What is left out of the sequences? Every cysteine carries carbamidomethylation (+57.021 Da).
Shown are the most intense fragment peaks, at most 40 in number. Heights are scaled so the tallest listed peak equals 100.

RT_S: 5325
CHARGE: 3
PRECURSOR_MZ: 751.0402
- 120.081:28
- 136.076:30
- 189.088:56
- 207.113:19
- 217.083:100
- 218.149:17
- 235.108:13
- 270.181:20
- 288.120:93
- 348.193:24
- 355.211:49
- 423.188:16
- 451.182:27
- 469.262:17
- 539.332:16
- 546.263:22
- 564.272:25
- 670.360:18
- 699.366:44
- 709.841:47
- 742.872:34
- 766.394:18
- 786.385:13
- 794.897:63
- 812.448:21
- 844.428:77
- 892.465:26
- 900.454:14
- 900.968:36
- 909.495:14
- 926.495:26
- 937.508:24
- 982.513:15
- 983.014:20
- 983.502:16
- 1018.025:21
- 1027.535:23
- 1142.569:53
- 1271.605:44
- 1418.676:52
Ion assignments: 120.081 imm(F) | 136.076 imm(Y) | 189.088 a2 | 207.113 internal-AY-CO | 217.083 b2 | 218.149 y2 | 235.108 internal-AY | 270.181 internal-LVG | 288.120 b3 | 348.193 internal-AYL | 355.211 y3 | 423.188 a4 | 451.182 b4 | 539.332 y5 | 546.263 b5-H2O | 564.272 b5 | 699.366 y6 | 709.841 y12++ | 766.394 y13++ | 786.385 y14-NH3++ | 794.897 y14++ | 812.448 y7 | 844.428 y15++ | 892.465 y16-NH3++ | 900.968 y16++ | 926.495 y8 | 982.513 y17++ | 983.014 y17++ M+1 | 1018.025 y18++ | 1027.535 y9 | 1142.569 y10 | 1271.605 y11 | 1418.676 y12
Call: SEAYLVGLFEDTNLCAIHAK, confident, 99%
Modified residues: only the fixed ones | Chemical formula: C100H155N25O32S | Calculated monoisotopic mass: 2250.0991 Da | Precursor error: -0.1 ppm | Explained intensity: 89% | Bond coverage: 16 of 19 | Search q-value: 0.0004 | Peptide ends: one end was not made by the enzyme | Order not shown by the fragments: S1-E2, A16-I17, A19-K20

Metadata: The enzyme used for digestion was trypsin. Instrument: Orbitrap Fusion Lumos; fragmentation: HCD.